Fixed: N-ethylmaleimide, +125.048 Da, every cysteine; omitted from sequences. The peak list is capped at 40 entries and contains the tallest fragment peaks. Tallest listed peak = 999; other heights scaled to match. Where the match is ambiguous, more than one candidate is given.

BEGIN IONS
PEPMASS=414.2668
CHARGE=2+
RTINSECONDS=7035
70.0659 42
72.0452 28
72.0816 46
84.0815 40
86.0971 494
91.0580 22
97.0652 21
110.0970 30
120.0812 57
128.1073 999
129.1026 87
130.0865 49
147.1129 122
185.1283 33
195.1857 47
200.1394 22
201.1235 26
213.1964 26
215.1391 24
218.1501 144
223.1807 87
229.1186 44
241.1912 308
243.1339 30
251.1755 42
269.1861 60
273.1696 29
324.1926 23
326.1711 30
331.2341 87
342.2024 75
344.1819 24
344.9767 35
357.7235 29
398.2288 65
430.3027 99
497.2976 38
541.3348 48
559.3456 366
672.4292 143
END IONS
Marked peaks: 147.1129 -> y1 +K | 218.1501 -> y2 +A | 331.2341 -> y3 +L | 430.3027 -> y4 +V | 559.3456 -> y5 +E | 672.4292 -> y6 +L | 269.1861 -> b2 +(ac)-LL | 398.2288 -> b3 +E | 497.2976 -> b4 +V | 129.1026 -> y1-H2O | 130.0865 -> y1-NH3 | 200.1394 -> y2-H2O | 201.1235 -> y2-NH3 | 541.3348 -> y5-H2O | 251.1755 -> b2-H2O | 128.1073 -> a1 | 241.1912 -> a2 | 185.1283 -> int. LA | 215.1391 -> int. LE-CO | 229.1186 -> int. EV | 243.1339 -> int. LE | 324.1926 -> int. LEV-H2O | 342.2024 -> int. LEV | 72.0816 -> immonium V | 84.0815 -> immonium K-NH3 | 86.0971 -> immonium L/I
Hits:
#1 (ac)-LLEVLAK [fairly high, 85%]
Modifications: acetylation on the N-terminus
Elemental formula: C39H70N8O11
Calculated mass: 826.5164 Da
Explained intensity: 87%
Cleavages seen: 6 of 6
Measured neutral mass: 826.519 Da
Order not shown by the fragments: none

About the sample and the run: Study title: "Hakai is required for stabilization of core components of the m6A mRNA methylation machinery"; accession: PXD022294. The biological material was derived from Drosophila melanogaster. enzyme=trypsin. Instrument: Q Exactive Plus, HCD.